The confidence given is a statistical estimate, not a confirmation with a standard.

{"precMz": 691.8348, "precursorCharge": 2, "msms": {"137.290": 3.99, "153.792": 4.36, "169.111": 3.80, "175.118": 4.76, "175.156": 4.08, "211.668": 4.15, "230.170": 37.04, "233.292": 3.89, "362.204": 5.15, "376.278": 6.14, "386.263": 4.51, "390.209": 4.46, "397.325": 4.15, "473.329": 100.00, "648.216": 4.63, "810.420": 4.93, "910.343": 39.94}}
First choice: (+229.16)-C(+57.02)C(+57.02)NMDPK(+229.16) (prob. 90%)
Monoisotopic mass: 1381.6558 Da
Intensity explained: 80%
Backbone bonds with an ion: 3 of 6
Protein match: Dual specificity testis-specific protein kinase 2 (TESK2, Q96S53)
Species: Homo sapiens
Neutral mass: 1381.655 Da
Specificity: one end was not made by the enzyme
Order not shown by the fragments: C2-D5
What each peak is: 230.170 is cleaved tag; 362.204 is a1; 376.278 is y1; 390.209 is b1; 473.329 is y2; 910.343 is b5

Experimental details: Derived from Homo sapiens. Recorded for this sample: material: lysate mix of HEK293, K-562, HepG2 cells and placenta; method: kinobeads pull-down, TMT labelled. For digestion, trypsin was used.